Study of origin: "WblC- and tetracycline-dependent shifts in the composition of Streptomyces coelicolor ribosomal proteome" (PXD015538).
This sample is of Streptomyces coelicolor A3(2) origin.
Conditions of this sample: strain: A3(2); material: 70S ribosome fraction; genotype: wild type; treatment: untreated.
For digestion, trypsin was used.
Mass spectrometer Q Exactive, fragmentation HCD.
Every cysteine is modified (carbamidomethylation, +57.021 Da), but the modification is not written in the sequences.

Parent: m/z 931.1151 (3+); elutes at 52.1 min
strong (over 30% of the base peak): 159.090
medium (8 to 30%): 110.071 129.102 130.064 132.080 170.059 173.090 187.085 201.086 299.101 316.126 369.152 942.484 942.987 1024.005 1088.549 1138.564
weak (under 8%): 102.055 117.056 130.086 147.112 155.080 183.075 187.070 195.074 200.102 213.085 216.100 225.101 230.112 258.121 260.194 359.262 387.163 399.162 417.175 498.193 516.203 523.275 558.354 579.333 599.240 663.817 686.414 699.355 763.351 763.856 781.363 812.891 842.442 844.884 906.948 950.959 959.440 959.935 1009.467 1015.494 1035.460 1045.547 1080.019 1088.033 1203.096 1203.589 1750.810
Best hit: EAWETQYAEAQTRFEQHQAQVIK
Match probability: 0.99
Chemical formula: C123H183N35O40
Calculated mass: 2790.3362 Da
Error: -4.5 ppm
Species: Streptomyces coelicolor
Precursor neutral mass: 2790.323 Da
Order taken from the database: E1-A2, A8-E9, A10-H17, A19-Q20
Ion assignments:
m/z 159.090: W immonium
m/z 942.987: y16++ M+1
m/z 1024.005: y17++
m/z 369.152: b3-H2O
m/z 1138.564: y19++
m/z 316.126: internal WE
m/z 129.102: y1-H2O
m/z 110.071: H immonium
m/z 942.484: y16++
m/z 173.090: a2
m/z 201.086: b2
m/z 387.163: b3
m/z 147.112: y1
m/z 1203.589: y20++ M+1
m/z 558.354: y5
m/z 842.442: y14++
m/z 183.075: b2-H2O
m/z 130.086: y1-NH3
m/z 230.112: internal TQ
m/z 200.102: internal AQ
m/z 498.193: b4-H2O
m/z 258.121: internal AW
m/z 260.194: y2
m/z 399.162: internal WET-H2O
m/z 516.203: b4
m/z 599.240: b5-H2O
m/z 102.055: a1
m/z 417.175: internal WET
m/z 1088.033: y18++
m/z 1203.096: y20++
m/z 686.414: y6
m/z 359.262: y3
m/z 1015.494: y17-NH3++